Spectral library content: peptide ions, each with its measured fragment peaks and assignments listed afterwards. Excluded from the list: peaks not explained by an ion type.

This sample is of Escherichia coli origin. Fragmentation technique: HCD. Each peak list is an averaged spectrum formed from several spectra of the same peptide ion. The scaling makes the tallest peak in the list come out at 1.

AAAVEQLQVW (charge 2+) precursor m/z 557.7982
84.045	0.12 imm. E-H2O
86.097	1.00 imm. L/I
101.071	0.12 imm. Q
102.055	0.04 imm. E
115.087	0.11 a2
143.081	0.17 b2
159.092	0.16 imm. W
205.097	0.58 y1
214.118	0.21 b3
285.192	0.07 a4
304.165	0.18 y2
313.187	0.09 b4
357.176	0.04 int. VEQ
370.208	0.05 int. QLQ
424.218	0.05 b5-H2O
442.229	0.04 b5
570.288	0.09 b6
683.372	0.07 b7
Conf.: 0.99

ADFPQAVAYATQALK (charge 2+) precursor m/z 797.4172
120.081	1.00 imm. F
129.103	0.22 y1-H2O
136.076	0.28 imm. Y
147.113	0.21 y1
297.156	0.50 int. PQA
331.235	0.12 y3
396.226	0.21 int. PQAV
560.343	0.18 y5
630.852	0.41 y12 2+
794.442	0.36 y7
865.480	0.74 y8
964.549	0.44 y9
1035.587	0.51 y10
1163.648	0.13 y11
1260.707	0.19 y12
Conf.: 0.99